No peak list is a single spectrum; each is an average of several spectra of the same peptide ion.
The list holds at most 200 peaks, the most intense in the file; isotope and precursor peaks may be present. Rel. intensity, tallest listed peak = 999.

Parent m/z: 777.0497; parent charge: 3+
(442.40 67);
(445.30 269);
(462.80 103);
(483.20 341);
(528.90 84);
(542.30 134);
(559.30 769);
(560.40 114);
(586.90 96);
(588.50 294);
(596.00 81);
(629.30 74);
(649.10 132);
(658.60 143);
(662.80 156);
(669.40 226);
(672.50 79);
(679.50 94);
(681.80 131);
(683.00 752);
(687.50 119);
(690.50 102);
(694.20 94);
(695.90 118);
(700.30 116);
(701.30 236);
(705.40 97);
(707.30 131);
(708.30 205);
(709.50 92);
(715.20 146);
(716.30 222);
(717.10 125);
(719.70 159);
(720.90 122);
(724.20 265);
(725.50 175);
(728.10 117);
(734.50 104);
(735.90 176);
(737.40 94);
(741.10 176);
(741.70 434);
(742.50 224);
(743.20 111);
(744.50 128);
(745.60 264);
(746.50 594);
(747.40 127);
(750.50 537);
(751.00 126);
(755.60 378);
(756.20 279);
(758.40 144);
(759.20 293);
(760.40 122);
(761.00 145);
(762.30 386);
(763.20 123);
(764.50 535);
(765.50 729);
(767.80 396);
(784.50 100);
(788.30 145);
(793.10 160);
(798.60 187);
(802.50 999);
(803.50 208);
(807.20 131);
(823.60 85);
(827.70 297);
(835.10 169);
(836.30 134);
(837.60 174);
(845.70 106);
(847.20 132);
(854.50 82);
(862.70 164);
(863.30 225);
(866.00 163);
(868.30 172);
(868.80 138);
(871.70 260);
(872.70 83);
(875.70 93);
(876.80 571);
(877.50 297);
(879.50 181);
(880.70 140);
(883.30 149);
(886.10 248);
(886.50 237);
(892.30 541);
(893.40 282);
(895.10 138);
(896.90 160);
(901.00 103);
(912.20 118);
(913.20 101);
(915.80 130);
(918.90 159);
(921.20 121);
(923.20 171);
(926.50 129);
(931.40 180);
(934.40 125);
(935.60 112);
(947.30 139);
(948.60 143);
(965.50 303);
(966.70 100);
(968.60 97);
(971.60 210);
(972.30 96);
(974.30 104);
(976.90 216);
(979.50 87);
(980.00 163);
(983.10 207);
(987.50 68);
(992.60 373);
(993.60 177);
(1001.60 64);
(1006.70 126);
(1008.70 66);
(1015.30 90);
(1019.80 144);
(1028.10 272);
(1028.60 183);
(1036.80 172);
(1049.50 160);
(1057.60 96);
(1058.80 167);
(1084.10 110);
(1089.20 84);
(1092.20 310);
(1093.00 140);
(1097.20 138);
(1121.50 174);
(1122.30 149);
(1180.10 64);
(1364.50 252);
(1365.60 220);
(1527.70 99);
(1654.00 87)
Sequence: DPYLVQYIENEYGSVNGLQK - firm, 99%
Intensity explained: 28%
Bonds covered: 14 of 19
From protein: UPF0652 protein C16A11.03c (SPCC16A11.03c, Q9USN2)
Position in protein: 391-410
Protein's organism: Schizosaccharomyces pombe
Order not shown by the fragments: D1-L4, N10-E11, S14-V15
Identified fragments: 445.30: y4 | 559.30: y5 | 802.50: y8 | 965.50: y9 | 483.20: y9++ | 669.40: y12++ | 871.70: y15++ | 921.20: y16++ | 716.30: b6 | 879.50: b7 | 992.60: b8 | 1121.50: b9 | 683.00: b11++ | 1527.70: b12 | 764.50: b12++ | 793.10: b13++ | 886.10: b15++ | 971.60: b17++ | 1028.10: b18++ | 1092.20: b19++ | 542.30: y5-NH3 | 755.60: b12-H2O++ | 560.40: y5 isotope | 803.50: y8 isotope | 993.60: b8 isotope | 1122.30: b9 isotope

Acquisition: Organism(s): Schizosaccharomyces pombe. Ions fragmented via CID. Fragment m/z values are accurate only to about 0.5.